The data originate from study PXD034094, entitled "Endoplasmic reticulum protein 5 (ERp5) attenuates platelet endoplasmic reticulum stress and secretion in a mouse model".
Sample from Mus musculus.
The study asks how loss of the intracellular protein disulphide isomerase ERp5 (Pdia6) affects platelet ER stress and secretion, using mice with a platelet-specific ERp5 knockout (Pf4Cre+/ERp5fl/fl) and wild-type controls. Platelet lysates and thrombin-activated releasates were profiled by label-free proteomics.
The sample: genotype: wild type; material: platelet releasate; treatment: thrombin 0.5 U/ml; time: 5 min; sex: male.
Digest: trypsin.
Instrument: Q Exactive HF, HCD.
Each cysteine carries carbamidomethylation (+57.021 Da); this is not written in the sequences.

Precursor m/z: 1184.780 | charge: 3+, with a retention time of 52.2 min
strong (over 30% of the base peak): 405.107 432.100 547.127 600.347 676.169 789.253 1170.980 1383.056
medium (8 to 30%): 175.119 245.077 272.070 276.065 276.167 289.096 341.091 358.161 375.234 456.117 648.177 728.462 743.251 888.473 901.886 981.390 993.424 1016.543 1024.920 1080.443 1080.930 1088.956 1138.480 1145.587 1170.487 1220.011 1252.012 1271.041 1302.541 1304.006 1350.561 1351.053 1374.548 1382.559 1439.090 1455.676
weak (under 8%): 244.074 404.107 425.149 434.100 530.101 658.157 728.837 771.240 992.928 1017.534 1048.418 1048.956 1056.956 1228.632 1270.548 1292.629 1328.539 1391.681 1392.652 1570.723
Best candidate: CQ[Ammonia-loss]CDELCTYYQSCCADYM[Oxidation]EQCKPQVTR, 70%
Observed mass: 3551.318 Da
Ion assignments:
175.119  y1
244.074  a2
245.077  DE internal
272.070  b2
276.065  CD internal
276.167  y2
289.096  QC internal
358.161  DEL internal
375.234  y3
404.107  a3
405.107  CDE internal
425.149  CTY internal
432.100  b3
530.101  b4-NH3
547.127  b4
600.347  y5
648.177  a5
658.157  b5-H2O
676.169  b5
771.240  b6-H2O
789.253  b6
888.473  y7
981.390  y15++
1016.543  y8
1024.920  y16++
1056.956  y17-CH4SO++
1080.443  y17-NH3++
1088.956  y17++
1138.480  y18-CH4SO++
1145.587  y9
1170.487  y18++
1170.980  y18++ M+1
1220.011  y19-CH4SO++
1252.012  y19++
1292.629  y10
1302.541  y20++
1350.561  y21-CH4SO++
1351.053  y21-CH4SO++ M+1
1382.559  y21++
1383.056  y21++ M+1
1391.681  y11-CH4SO
1439.090  y22++
1455.676  y11
1570.723  y12